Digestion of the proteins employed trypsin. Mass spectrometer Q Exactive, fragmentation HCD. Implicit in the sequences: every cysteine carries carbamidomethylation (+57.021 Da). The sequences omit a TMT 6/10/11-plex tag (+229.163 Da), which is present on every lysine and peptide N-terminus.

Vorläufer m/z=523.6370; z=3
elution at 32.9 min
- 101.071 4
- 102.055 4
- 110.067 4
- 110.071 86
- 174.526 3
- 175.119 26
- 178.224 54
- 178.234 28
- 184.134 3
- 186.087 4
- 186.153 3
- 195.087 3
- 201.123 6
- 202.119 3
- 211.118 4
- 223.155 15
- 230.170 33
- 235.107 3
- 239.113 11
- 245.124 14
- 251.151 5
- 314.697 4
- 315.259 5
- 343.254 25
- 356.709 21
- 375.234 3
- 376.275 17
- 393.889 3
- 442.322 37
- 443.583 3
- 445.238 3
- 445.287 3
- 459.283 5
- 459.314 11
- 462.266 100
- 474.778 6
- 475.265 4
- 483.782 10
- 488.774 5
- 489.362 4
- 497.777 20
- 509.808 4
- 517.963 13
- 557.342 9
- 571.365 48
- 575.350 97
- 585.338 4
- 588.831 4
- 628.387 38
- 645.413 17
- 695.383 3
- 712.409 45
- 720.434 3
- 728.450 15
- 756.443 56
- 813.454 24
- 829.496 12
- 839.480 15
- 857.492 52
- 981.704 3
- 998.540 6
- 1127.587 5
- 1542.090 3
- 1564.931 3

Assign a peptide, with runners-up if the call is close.
LVEGQTHISISR (confidence 0.99)

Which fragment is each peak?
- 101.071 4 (imm Q)
- 102.055 4 (imm E)
- 110.067 4 (unassigned)
- 110.071 86 (imm H)
- 174.526 3 (unassigned)
- 175.119 26 (y1)
- 178.224 54 (unassigned)
- 178.234 28 (unassigned)
- 184.134 3 (unassigned)
- 186.087 4 (int. GQ)
- 186.153 3 (unassigned)
- 195.087 3 (unassigned)
- 201.123 6 (int. IS)
- 202.119 3 (unassigned)
- 211.118 4 (int. TH-CO)
- 223.155 15 (int. HI-CO)
- 230.170 33 (tag ion)
- 235.107 3 (unassigned)
- 239.113 11 (int. TH)
- 245.124 14 (y2-NH3)
- 251.151 5 (int. HI)
- 314.697 4 (unassigned)
- 315.259 5 (a1)
- 343.254 25 (b1)
- 356.709 21 (y6^2+)
- 375.234 3 (y3)
- 376.275 17 (unassigned)
- 393.889 3 (unassigned)
- 442.322 37 (b2)
- 443.583 3 (unassigned)
- 445.238 3 (y4-NH3)
- 445.287 3 (unassigned)
- 459.283 5 (unassigned)
- 459.314 11 (unassigned)
- 462.266 100 (y4)
- 474.778 6 (unassigned)
- 475.265 4 (unassigned)
- 483.782 10 (unassigned)
- 488.774 5 (b7-H2O^2+)
- 489.362 4 (unassigned)
- 497.777 20 (b7^2+)
- 509.808 4 (unassigned)
- 517.963 13 (p-NH3^3+)
- 557.342 9 (y5-H2O)
- 571.365 48 (b3)
- 575.350 97 (y5)
- 585.338 4 (unassigned)
- 588.831 4 (b9-H2O^2+)
- 628.387 38 (b4)
- 645.413 17 (unassigned)
- 695.383 3 (y6-NH3)
- 712.409 45 (y6)
- 720.434 3 (unassigned)
- 728.450 15 (a5)
- 756.443 56 (b5)
- 813.454 24 (y7)
- 829.496 12 (a6)
- 839.480 15 (b6-H2O)
- 857.492 52 (b6)
- 981.704 3 (unassigned)
- 998.540 6 (y9)
- 1127.587 5 (y10)
- 1542.090 3 (unassigned)
- 1564.931 3 (unassigned)

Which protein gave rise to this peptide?
Complement C4 (C4, P08649), residues 303 to 314 (shared; other genes: 2).

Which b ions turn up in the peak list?
b1, b2, b3, b4, b5, b6 and b7.

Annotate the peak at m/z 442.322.
m/z 442.322 is b2: the first 2 residues (LV), charge 1+.